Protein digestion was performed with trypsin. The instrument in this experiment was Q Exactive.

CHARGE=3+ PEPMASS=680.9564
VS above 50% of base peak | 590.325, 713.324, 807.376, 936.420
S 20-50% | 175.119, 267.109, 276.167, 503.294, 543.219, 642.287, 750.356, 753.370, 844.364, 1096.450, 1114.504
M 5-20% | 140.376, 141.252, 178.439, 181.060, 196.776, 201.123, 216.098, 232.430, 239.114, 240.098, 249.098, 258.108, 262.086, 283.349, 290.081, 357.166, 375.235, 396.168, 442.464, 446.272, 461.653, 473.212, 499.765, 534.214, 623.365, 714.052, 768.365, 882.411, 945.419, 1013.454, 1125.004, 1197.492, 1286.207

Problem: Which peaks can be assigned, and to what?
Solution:
175.119  y1
201.123  VT internal
216.098  SGA internal
239.114  a2
249.098  b2-H2O
262.086  TC(cam) internal
267.109  b2
276.167  y2
290.081  C(cam)E internal
357.166  b6^2+
375.235  y3
396.168  b3-H2O
446.272  y4
473.212  b8^2+
503.294  y5
543.219  b4
590.325  y6
642.287  b5
713.324  b6
750.356  y7
807.376  y8
844.364  b7
936.420  y9
945.419  b8
1096.450  y10
1197.492  y11

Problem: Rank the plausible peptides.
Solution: HEFEVAMTC(cam)EGC(cam)SGAVTR
How sure: near certain

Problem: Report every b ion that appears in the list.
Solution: b2, b4, b5, b6, b7 and b8.

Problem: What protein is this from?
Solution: Copper transport protein ATOX1 (A0A8C4NPK0), residues 4 to 21.

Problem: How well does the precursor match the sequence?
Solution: By calculation the m/z is 680.9573, which means an error of -1.3 ppm.

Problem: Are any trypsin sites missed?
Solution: None present.